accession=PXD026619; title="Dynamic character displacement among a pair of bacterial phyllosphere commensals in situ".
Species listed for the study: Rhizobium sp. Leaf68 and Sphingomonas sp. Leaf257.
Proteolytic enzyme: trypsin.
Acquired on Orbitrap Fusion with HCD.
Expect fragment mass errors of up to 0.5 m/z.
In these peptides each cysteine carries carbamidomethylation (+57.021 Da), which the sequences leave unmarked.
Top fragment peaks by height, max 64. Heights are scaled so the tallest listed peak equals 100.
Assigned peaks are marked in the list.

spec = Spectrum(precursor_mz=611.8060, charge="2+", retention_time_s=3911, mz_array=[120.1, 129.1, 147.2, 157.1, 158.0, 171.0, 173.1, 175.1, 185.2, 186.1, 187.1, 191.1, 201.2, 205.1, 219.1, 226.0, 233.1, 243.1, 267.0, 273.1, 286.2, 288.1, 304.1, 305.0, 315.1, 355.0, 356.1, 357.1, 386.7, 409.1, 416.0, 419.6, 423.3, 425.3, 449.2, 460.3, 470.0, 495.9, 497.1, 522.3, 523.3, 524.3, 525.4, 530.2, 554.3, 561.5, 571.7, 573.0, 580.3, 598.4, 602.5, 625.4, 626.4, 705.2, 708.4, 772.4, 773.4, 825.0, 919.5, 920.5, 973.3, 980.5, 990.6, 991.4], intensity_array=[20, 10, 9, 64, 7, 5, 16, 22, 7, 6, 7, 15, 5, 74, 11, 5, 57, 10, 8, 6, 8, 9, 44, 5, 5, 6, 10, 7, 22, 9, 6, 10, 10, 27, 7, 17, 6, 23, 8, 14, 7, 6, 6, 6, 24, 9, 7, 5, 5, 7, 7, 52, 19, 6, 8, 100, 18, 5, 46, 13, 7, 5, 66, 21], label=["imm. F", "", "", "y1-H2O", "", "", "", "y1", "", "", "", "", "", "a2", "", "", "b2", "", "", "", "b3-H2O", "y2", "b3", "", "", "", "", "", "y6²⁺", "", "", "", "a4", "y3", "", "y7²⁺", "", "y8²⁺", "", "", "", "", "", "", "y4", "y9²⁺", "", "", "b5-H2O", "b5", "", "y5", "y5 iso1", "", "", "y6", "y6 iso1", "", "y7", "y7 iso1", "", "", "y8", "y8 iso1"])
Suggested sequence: TMAFFAEHLR
Match confidence: confident, 99%
Modified residues: none
Formula: C56H83N15O14S
Calculated mass: 1221.5965 Da
Error: +0.8 ppm
Explained intensity: 72%
Precursor neutral mass: 1221.597 Da
Order not shown by the fragments: none